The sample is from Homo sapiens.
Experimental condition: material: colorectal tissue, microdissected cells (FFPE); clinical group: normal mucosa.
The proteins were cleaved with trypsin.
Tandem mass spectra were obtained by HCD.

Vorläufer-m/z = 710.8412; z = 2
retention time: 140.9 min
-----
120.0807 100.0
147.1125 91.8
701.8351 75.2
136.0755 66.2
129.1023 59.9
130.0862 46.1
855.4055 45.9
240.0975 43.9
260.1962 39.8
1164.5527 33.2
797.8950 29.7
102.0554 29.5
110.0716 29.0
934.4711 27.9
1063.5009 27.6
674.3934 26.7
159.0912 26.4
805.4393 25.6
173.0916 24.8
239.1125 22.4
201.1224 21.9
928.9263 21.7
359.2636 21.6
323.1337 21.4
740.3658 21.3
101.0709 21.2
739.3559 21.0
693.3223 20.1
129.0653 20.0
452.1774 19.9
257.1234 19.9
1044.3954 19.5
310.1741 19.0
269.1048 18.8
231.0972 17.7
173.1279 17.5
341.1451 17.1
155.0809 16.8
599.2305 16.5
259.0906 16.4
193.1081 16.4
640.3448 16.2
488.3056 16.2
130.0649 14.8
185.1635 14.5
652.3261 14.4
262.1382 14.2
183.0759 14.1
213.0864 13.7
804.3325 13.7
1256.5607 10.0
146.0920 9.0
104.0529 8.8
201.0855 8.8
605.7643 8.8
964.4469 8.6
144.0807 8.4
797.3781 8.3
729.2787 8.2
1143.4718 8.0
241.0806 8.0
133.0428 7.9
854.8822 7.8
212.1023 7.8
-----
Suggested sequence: QQTEEMWEVLK (0.99)
Monoisotopic mass: 1419.6704 Da
Error: -1.8 ppm
Source protein: Di-N-acetylchitobiase (CTBS, Q01459)
Position in protein: 369-379
Protein's organism: Homo sapiens
Neutral mass: 1419.668 Da
Order taken from the database: E5-M6
Peak identities: 147.11 (y1), 260.20 (y2), 359.26 (y3), 488.31 (y4), 674.39 (y5), 934.47 (y7), 1063.50 (y8), 1164.55 (y9), 257.12 (b2), 129.10 (y1-H2O), 130.09 (y1-NH3), 239.11 (b2-H2O), 240.10 (b2-NH3), 341.15 (b3-NH3), 599.23 (b5-NH3), 729.28 (b6-H2O), 1044.40 (b8-H2O), 1143.47 (b9-H2O), 1256.56 (b10-H2O), 101.07 (a1), 701.84 (precursor-H2O++), 213.09 (internal TE-H2O), 231.10 (internal TE), 241.08 (internal EE-H2O), 259.09 (internal EE), 102.06 (imm. E), 104.05 (imm. M), 159.09 (imm. W)